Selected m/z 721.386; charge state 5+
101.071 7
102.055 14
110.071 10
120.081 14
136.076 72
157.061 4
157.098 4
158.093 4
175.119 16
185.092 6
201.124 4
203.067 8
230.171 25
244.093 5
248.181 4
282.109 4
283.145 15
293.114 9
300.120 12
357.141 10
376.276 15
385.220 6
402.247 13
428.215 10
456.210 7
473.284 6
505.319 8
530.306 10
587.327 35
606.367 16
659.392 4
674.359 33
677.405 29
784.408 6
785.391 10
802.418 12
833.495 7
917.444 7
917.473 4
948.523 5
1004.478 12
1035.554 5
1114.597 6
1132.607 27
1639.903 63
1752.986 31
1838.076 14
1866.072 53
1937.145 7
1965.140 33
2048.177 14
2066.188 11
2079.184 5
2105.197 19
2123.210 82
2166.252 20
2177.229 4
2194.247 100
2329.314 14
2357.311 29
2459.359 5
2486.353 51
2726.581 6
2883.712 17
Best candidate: [+229.1629]-C[+57.0215]LREEIHK[+229.1629]DLLVTGAYEISDQSGGAGGLR (high)
Molecular formula: C149[13C]8H258N42[15N]2O50S
Share of listed intensity explained: 78%
Backbone bonds with an ion: 20 of 28
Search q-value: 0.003
Protein's organism: Homo sapiens
Observed mass: 3601.894 Da
Stretches of unproven order: C1-R3, I6-D9, G26-L28
Labelled peaks: 101.07 -> immonium Q | 102.06 -> immonium E | 110.07 -> immonium H | 136.08 -> immonium Y | 158.09 -> y1-NH3 | 175.12 -> y1 | 201.12 -> VT internal | 203.07 -> SD internal | 230.17 -> cleaved tag | 244.09 -> DQ internal | 293.11 -> YE internal | 385.22 -> y4-NH3 | 402.25 -> y4 | 473.28 -> y5 | 530.31 -> y6 | 587.33 -> y7 | 659.39 -> b3 | 674.36 -> y8 | 784.41 -> y9-H2O | 785.39 -> y9-NH3 | 802.42 -> y9 | 917.44 -> y10 | 917.47 -> b5 | 1004.48 -> y11 | 1639.90 -> b9 | 1752.99 -> b10 | 1838.08 -> a11 | 1866.07 -> b11 | 1937.15 -> a12 | 1965.14 -> b12 | 2048.18 -> b13-H2O | 2066.19 -> b13 | 2105.20 -> b14-H2O | 2123.21 -> b14 | 2166.25 -> a15 | 2177.23 -> b15-NH3 | 2194.25 -> b15 | 2329.31 -> a16 | 2357.31 -> b16 | 2486.35 -> b17

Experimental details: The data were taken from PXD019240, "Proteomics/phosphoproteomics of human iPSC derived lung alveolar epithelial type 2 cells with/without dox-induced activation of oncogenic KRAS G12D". The sample was taken from Homo sapiens. The digesting enzyme was trypsin. Instrument of acquisition: Q Exactive HF-X. Fragment peaks have been charge-reduced to 1+ wherever their charge could be determined.